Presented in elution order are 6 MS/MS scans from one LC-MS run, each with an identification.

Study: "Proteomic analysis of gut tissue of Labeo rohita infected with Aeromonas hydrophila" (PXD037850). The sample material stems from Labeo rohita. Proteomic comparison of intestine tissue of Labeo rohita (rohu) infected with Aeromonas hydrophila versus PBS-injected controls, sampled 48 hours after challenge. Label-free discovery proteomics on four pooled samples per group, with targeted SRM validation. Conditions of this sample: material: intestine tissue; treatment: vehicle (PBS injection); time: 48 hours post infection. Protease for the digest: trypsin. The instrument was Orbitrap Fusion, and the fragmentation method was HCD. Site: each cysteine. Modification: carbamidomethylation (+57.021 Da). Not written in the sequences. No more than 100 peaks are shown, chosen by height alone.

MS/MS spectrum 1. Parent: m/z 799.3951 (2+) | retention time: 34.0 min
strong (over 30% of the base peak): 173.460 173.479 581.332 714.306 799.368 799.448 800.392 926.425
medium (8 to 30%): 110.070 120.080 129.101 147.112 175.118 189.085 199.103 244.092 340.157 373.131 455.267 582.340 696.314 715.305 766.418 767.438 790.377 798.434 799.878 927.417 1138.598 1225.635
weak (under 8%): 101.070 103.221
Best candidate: AGDESGTTLGQPHLSK, probability 90%
Ions assigned: 147.112 y(1) | 581.332 y(5) | 766.418 y(7) | 1138.598 y(11) | 1225.635 y(12) | 244.092 b(3) | 373.131 b(4) | 129.101 y(1)-H2O | 101.070 a(2) | 790.377 parent-H2O^2+ | 110.070 Imm-H | 582.340 y(5) isotope

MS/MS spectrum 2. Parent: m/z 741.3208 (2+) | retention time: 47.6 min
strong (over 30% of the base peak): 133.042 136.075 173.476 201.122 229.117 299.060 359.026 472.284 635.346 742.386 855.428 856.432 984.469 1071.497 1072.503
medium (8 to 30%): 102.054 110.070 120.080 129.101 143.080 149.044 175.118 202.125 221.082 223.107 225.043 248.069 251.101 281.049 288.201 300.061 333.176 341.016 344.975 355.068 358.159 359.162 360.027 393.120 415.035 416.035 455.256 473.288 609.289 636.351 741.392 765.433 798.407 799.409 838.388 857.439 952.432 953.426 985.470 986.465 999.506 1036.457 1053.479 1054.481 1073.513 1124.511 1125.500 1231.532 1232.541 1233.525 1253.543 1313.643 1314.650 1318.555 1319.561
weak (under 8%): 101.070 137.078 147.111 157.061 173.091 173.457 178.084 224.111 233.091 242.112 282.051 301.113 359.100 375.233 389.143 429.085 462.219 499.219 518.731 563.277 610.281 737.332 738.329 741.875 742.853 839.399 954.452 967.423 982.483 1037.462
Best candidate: YSCSEGYYPTVR, probability 99%
Ions assigned: 175.118 y(1) | 375.233 y(3) | 472.284 y(4) | 635.346 y(5) | 798.407 y(6) | 855.428 y(7) | 984.469 y(8) | 1071.497 y(9) | 1231.532 y(10) | 1318.555 y(11) | 251.101 b(2) | 455.256 y(4)-NH3 | 233.091 b(2)-H2O | 393.120 b(3)-H2O | 223.107 a(2) | 102.054 Imm-E | 133.042 Imm-C(cam) | 136.075 Imm-Y | 137.078 Imm-Y isotope | 224.111 a(2) isotope | 473.288 y(4) isotope | 636.351 y(5) isotope | 799.409 y(6) isotope | 856.432 y(7) isotope | 857.439 y(7) 2nd isotope | 985.470 y(8) isotope | 986.465 y(8) 2nd isotope | 1072.503 y(9) isotope | 1073.513 y(9) 2nd isotope | 1232.541 y(10) isotope | 1319.561 y(11) isotope

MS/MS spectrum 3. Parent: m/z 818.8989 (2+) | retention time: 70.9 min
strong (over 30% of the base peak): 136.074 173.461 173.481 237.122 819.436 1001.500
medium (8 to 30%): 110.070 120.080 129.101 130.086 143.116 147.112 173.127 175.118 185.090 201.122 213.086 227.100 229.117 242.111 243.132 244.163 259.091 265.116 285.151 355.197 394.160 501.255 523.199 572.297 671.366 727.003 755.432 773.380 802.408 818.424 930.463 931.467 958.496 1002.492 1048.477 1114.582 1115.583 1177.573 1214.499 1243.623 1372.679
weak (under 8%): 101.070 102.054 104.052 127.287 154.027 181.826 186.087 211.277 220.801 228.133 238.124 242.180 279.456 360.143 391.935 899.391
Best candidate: TYEEIAQMVAEQPK, probability 99%
Ions assigned: 147.112 y(1) | 244.163 y(2) | 572.297 y(5) | 671.366 y(6) | 802.408 y(7) | 930.463 y(8) | 1001.500 y(9) | 501.255 y(9)^2+ | 1114.582 y(10) | 1243.623 y(11) | 265.116 b(2) | 394.160 b(3) | 523.199 b(4) | 129.101 y(1)-H2O | 130.086 y(1)-NH3 | 355.197 y(3)-NH3 | 237.122 a(2) | 243.132 int EI | 259.091 int EE | 101.070 Imm-Q | 102.054 Imm-E | 104.052 Imm-M | 136.074 Imm-Y | 238.124 a(2) isotope | 931.467 y(8) isotope | 1115.583 y(10) isotope

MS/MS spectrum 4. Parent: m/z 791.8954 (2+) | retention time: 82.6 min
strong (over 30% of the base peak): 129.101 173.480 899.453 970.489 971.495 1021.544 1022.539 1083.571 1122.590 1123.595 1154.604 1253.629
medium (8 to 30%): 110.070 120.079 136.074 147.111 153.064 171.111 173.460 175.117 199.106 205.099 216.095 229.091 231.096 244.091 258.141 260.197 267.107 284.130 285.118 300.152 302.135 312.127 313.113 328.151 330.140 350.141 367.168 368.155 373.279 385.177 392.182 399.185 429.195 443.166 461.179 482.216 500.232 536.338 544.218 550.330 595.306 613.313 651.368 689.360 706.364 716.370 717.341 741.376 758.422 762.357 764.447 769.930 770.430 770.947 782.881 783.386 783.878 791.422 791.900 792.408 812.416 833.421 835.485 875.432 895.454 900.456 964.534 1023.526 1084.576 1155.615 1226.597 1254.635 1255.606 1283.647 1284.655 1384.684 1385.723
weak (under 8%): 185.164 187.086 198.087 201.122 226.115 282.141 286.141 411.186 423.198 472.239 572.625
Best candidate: GGNTMTGEALDYLLK, probability 99%
Ions assigned: 147.111 y(1) | 260.197 y(2) | 373.279 y(3) | 536.338 y(4) | 651.368 y(5) | 764.447 y(6) | 835.485 y(7) | 964.534 y(8) | 1021.544 y(9) | 1122.590 y(10) | 1253.629 y(11) | 229.091 b(3) | 330.140 b(4) | 461.179 b(5) | 129.101 y(1)-H2O | 312.127 b(4)-H2O | 313.113 b(4)-NH3 | 443.166 b(5)-H2O | 544.218 b(6)-H2O | 782.881 parent-H2O^2+ | 136.074 Imm-Y | 783.386 parent-H2O^2+ isotope | 1022.539 y(9) isotope | 1123.595 y(10) isotope | 1254.635 y(11) isotope
Probably co-isolated: TPTEALASFDYIVR [z=2] - 175.117 y(1) | 199.106 b(2) | 300.152 b(3) | 429.195 b(4) | 500.232 b(5) | 550.330 y(4) | 613.313 b(6) | 899.453 y(7) | 970.489 y(8) | 1083.571 y(9) | 1154.604 y(10) | 1283.647 y(11)

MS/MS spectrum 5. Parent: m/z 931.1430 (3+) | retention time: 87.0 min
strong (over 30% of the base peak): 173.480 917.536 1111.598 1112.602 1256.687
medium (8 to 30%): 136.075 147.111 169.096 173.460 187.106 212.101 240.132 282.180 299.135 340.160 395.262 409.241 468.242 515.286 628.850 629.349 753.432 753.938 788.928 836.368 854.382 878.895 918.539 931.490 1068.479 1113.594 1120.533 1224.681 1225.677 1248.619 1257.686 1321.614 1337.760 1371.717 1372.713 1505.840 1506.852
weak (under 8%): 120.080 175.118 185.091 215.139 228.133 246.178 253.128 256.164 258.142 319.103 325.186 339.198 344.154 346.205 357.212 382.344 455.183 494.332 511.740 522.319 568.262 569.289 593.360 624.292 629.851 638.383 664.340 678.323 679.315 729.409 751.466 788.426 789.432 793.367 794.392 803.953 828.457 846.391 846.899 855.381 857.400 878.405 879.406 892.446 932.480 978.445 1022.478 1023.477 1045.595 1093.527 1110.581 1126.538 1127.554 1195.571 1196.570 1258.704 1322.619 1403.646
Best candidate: DVPNSPVEETPAAIDPNQPNIALYVK, probability 90%
Ions assigned: 147.111 y(1) | 246.178 y(2) | 409.241 y(3) | 522.319 y(4) | 593.360 y(5) | 917.536 y(8) | 1045.595 y(9) | 1256.687 y(11) | 628.850 y(11)^2+ | 1371.717 y(12) | 1068.479 b(10) | 1403.646 b(14)-NH3 | 187.106 a(2) | 240.132 int PAA | 325.186 int PNI | 340.160 int PNQ | 455.183 int DPNQ | 468.242 int PAAID | 624.292 int PNSPVE | 136.075 Imm-Y | 629.349 y(11)^2+ isotope | 629.851 y(11)^2+ 2nd isotope | 918.539 y(8) isotope | 1257.686 y(11) isotope | 1372.713 y(12) isotope
Probably co-isolated: VGVTPALLPSVEALPVGSR [z=2] - 175.118 y(1) | 256.164 b(3) | 357.212 b(4) | 515.286 y(5) | 638.383 b(7) | 751.466 b(8) | 1111.598 y(11) | 1224.681 y(12) | 1337.760 y(13)

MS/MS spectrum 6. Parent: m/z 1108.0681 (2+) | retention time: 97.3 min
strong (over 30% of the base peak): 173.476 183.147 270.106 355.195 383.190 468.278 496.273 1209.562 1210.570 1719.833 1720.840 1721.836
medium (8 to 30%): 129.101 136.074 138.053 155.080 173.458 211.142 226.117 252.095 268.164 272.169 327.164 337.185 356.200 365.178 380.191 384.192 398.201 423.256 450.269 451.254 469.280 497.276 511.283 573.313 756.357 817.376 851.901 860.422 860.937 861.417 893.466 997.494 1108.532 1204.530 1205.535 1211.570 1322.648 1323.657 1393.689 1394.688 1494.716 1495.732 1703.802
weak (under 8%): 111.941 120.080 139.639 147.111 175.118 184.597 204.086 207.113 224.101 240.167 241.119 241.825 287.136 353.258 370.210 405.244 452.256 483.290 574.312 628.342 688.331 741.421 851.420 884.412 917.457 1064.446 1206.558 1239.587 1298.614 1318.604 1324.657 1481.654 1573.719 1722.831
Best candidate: DGPILPQTALPDLQGFEFEK, probability 99%
Ions assigned: 147.111 y(1) | 756.357 y(6) | 884.412 y(7) | 997.494 y(8) | 1209.562 y(10) | 1322.648 y(11) | 1393.689 y(12) | 1494.716 y(13) | 1719.833 y(15) | 860.422 y(15)^2+ | 270.106 b(3) | 383.190 b(4) | 496.273 b(5) | 893.466 b(9) | 129.101 y(1)-H2O | 688.331 y(12)-H2O^2+ | 851.420 y(15)-H2O^2+ | 851.901 y(15)-NH3^2+ | 252.095 b(3)-H2O | 365.178 b(4)-H2O | 355.195 a(4) | 468.278 a(5) | 268.164 int GPI | 327.164 int PQT | 398.201 int PQTA | 511.283 int PQTAL | 120.080 Imm-F | 356.200 a(4) isotope | 384.192 b(4) isotope | 469.280 a(5) isotope | 497.276 b(5) isotope | 1210.570 y(10) isotope | 1211.570 y(10) 2nd isotope | 1323.657 y(11) isotope | 1324.657 y(11) 2nd isotope | 1394.688 y(12) isotope | 1495.732 y(13) isotope | 1720.840 y(15) isotope | 1721.836 y(15) 2nd isotope | 1722.831 y(15) 3rd isotope